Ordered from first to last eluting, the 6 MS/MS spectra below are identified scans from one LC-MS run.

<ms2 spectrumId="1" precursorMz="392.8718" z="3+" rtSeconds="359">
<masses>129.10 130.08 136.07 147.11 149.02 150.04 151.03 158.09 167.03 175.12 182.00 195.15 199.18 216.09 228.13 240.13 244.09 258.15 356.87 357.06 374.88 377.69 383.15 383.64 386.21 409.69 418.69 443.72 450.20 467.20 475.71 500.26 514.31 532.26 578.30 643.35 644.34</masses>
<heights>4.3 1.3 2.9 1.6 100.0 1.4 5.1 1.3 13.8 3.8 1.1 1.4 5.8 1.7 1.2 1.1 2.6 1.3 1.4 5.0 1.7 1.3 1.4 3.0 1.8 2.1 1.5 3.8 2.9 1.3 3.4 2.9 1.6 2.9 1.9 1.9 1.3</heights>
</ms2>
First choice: LLNEEKQM[Oxidation]R (prob. 0.90)
Monoisotopic mass: 1175.5969 Da | Mass error: -2.8 ppm
Fragment matches:
175.12,y1
450.20,y3
578.30,y4
418.69,y6^2
475.71,y7^2
532.26,y8^2
158.09,y1-17
258.15,y2-64
386.21,y3-64
409.69,y6-18^2
443.72,y7-64^2
467.20,y7-17^2
199.18,a2

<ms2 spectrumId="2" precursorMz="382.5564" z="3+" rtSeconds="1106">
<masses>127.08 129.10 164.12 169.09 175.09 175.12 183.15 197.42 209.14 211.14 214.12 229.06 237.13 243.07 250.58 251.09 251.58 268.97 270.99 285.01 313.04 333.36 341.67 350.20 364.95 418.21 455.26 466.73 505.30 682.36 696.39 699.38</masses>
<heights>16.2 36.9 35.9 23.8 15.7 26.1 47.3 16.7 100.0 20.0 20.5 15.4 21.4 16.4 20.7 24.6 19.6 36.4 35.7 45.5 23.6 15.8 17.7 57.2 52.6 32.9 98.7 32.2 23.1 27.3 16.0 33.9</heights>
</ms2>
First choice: HVPIPSRPSR (prob. 0.90)
Monoisotopic mass: 1144.6465 Da | Mass error: +0.7 ppm
Fragment matches:
175.12,y1
699.38,y6
350.20,y6^2
455.26,y8^2
237.13,b2
682.36,y6-17
341.67,y6-17^2
209.14,a2

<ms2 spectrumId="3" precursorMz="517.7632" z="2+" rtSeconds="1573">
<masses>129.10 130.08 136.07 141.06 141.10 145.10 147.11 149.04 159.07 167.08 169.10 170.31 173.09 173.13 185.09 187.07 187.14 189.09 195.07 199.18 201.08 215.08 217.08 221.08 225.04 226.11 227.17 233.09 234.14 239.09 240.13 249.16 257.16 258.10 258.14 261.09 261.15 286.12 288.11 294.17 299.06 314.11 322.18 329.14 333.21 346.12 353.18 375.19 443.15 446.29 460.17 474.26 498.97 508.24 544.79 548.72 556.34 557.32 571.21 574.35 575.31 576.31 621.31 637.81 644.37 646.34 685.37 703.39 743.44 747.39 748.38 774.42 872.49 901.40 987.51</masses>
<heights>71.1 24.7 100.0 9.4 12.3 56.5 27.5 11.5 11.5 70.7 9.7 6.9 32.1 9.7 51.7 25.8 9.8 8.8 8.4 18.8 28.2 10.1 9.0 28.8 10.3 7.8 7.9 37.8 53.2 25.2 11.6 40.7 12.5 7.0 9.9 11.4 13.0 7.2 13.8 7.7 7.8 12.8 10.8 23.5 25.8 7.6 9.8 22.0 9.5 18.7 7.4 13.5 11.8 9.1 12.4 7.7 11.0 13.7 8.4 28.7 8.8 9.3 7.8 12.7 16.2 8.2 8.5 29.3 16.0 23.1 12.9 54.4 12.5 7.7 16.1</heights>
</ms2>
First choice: EMAEQIVSK (prob. 0.99)
Monoisotopic mass: 1033.5114 Da | Mass error: +0.4 ppm
Fragment matches:
147.11,y1
234.14,y2
333.21,y3
446.29,y4
574.35,y5
703.39,y6
774.42,y7
261.09,b2
129.10,y1-18
130.08,y1-17
556.34,y5-18
557.32,y5-17
685.37,y6-18
314.11,b3-18
443.15,b4-18
571.21,b5-18
233.09,a2
329.14,int. AEQ

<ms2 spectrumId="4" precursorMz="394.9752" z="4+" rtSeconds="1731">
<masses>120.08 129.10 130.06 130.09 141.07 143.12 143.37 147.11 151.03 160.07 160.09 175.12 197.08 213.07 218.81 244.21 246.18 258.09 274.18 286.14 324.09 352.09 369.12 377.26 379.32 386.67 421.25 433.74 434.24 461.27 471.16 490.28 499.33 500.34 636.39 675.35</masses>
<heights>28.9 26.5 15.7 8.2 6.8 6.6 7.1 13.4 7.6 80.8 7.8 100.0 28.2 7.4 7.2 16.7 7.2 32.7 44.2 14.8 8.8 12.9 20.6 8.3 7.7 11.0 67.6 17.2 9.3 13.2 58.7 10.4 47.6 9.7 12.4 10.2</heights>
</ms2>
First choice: VADAQIITEHPVKR (prob. 0.90)
Monoisotopic mass: 1575.8733 Da | Mass error: -1.0 ppm
Fragment matches:
175.12,y1
499.33,y4
636.39,y5
433.74,y7^2
490.28,y8^2
286.14,b3
143.12,a2

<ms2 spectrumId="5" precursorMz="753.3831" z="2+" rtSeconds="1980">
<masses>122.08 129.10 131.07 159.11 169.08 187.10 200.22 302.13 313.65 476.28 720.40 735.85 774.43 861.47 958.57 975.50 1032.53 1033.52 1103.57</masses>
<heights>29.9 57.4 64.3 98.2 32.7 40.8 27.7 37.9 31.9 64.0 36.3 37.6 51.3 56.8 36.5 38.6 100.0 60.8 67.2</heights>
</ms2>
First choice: SVDTAGNSNAITISR (prob. 0.90)
Monoisotopic mass: 1504.7481 Da | Mass error: +2.3 ppm
Fragment matches:
476.28,y4
861.47,y8
1032.53,y10
1103.57,y11
187.10,b2
302.13,b3
159.11,a2

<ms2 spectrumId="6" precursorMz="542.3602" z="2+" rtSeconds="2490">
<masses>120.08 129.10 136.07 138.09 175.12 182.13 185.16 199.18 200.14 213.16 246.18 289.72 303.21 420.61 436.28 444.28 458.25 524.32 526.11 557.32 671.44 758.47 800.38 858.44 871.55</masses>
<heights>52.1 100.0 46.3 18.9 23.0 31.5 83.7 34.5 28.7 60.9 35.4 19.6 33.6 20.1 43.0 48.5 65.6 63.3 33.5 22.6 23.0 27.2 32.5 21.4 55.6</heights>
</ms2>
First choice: VLLSVKPLSK (prob. 0.90)
Monoisotopic mass: 1082.7063 Da | Mass error: -0.4 ppm
Fragment matches:
444.28,y4
671.44,y6
758.47,y7
871.55,y8
436.28,y8^2
213.16,b2
129.10,y1-18
185.16,a2

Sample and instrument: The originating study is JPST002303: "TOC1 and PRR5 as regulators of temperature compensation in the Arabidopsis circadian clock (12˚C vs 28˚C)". Biological source: Arabidopsis thaliana. The study asks how the Arabidopsis circadian clock keeps a period near 24 h across ambient temperatures, focusing on the clock proteins TOC1 and PRR5 and their temperature-dependent degradation by the E3 ligase LKP2. These proteomics runs compare plants at 12 °C and 28 °C. Enzyme: trypsin. Acquisition details: instrument Orbitrap Exploris 480, fragmentation HCD.